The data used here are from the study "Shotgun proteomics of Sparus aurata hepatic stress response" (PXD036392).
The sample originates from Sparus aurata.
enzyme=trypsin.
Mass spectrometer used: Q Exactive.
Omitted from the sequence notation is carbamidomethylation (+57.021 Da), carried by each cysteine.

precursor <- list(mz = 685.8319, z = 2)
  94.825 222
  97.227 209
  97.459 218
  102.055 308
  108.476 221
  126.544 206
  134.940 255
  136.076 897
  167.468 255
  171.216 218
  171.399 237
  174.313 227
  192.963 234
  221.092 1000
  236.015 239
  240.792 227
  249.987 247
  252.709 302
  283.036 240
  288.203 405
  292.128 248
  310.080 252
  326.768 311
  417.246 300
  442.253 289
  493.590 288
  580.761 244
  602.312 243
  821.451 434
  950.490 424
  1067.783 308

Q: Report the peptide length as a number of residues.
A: Length: 11 residues.

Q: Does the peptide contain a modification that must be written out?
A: No reportable modification.

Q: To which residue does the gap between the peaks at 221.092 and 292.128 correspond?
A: Spacing 71.036 -> alanine (A), residue mass 71.037.

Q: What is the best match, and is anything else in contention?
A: YGAEEQYLEIR, firm, 99%

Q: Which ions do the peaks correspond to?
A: [(102.055, "imm E"), (136.076, "imm Y"), (221.092, "b_2"), (288.203, "y_2"), (292.128, "b_3"), (417.246, "y_3"), (821.451, "y_6"), (950.490, "y_7")]

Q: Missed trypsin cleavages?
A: There are none.

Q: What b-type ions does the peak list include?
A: b2 and b3.

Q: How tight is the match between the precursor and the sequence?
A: Calc. m/z 685.8330, error -1.6 ppm.

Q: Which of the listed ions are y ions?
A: y2, y3, y6 and y7.